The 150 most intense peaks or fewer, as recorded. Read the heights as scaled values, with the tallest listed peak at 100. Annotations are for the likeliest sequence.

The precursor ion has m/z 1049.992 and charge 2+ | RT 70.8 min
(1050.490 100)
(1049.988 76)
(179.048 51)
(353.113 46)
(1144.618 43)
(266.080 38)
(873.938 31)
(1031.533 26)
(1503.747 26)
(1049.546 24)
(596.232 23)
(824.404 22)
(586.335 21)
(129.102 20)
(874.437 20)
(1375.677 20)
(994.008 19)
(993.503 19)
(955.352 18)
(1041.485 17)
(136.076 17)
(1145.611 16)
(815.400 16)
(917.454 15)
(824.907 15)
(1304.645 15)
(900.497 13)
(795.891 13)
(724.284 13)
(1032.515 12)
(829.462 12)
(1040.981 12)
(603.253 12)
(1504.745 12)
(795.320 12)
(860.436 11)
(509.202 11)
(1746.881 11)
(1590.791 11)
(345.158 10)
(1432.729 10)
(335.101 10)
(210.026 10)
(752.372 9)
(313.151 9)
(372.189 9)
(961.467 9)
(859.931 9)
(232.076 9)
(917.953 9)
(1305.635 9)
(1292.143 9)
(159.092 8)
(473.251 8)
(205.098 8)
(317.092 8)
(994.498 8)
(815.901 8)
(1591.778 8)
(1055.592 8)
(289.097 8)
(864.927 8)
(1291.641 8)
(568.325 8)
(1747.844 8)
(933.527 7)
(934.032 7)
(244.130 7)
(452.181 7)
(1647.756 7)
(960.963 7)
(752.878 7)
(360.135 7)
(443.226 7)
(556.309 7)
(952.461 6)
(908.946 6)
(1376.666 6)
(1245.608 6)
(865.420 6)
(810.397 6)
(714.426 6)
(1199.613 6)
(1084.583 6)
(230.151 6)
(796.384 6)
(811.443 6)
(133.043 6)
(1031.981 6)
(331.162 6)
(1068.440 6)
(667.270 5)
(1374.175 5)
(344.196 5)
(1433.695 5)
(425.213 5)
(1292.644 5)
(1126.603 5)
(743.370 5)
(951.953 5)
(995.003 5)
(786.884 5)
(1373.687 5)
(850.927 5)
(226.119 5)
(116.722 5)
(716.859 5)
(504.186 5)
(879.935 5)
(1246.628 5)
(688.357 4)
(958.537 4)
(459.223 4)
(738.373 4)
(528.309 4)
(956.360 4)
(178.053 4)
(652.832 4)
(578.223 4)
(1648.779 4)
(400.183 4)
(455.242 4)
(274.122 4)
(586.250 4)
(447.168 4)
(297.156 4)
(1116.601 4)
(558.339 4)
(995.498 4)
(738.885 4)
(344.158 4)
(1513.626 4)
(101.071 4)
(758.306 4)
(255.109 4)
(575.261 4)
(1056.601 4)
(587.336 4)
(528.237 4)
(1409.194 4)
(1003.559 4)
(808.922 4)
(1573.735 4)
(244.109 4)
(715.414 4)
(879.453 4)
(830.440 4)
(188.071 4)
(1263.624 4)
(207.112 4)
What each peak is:
179.048,y1 +C(cam)
266.080,y2 +S
353.113,y3 +S
452.181,y4 +V
509.202,y5 +G
596.232,y6 +S
667.270,y7 +A
724.284,y8 +G
795.320,y9 +A
955.352,y10 +C(cam)
1068.440,y11 +I
1513.626,y15
244.109,b2 +WG
345.158,b3 +T
473.251,b4 +K
586.335,b5 +I
714.426,b6 +K
829.462,b7 +D
900.497,b8 +A
1031.533,b9 +M
1144.618,b10 +I
1304.645,b11 +C(cam)
652.832,b11++
1375.677,b12 +A
688.357,b12++
1432.729,b13 +G
716.859,b13++
1503.747,b14 +A
752.372,b14++
1590.791,b15 +S
795.891,b15++
824.404,b16++ +G
1746.881,b17 +V
873.938,b17++
917.454,b18++ +S
960.963,b19++ +S
335.101,y3-H2O
578.223,y6-H2O
455.242,b4-H2O
568.325,b5-H2O
811.443,b7-H2O
1126.603,b10-H2O
743.370,b14-H2O++
1573.735,b15-NH3
786.884,b15-H2O++
815.400,b16-H2O++
864.927,b17-H2O++
908.946,b18-NH3++
951.953,b19-H2O++
952.461,b19-NH3++
558.339,a5
1040.981,precursor-H2O++
1041.485,precursor-NH3++
1049.988,precursor++
230.151,TK internal
232.076,C(cam)A internal
244.130,KD internal
274.122,IC(cam) internal
289.097,C(cam)AG internal
331.162,SGVS internal
360.135,C(cam)AGA internal
133.043,C(cam) immonium
159.092,W immonium
587.336,b5 iso1
752.878,b14++ iso1
815.901,b16-H2O++ iso1
824.907,b16++ iso1
874.437,b17++ iso1
917.953,b18++ iso1
956.360,y10 iso1
961.467,b19++ iso1
1050.490,precursor++ iso1
1145.611,b10 iso1
1504.745,b14 iso1
First choice: WGTKIKDAMIC(cam)AGASGVSSC(cam) (0.95)
Modifications: carbamidomethylation on C11 and carbamidomethylation on C20
Calculated monoisotopic mass: 2097.9646 Da
Matched intensity: 67%
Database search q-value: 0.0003
Residues the ladder does not order: W1-G2

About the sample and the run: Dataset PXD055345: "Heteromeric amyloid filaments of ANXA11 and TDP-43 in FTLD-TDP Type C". The sample comes from Homo sapiens. Conditions of this sample: material: prefrontal cortex, sarkosyl-insoluble filament extract; clinical group: FTLD-TDP type C; extract: sarkosyl-insoluble, chymotrypsin digest; fraction: 3. enzyme=chymotrypsin. Peptides were fragmented with HCD and the spectra were recorded on Q Exactive Plus.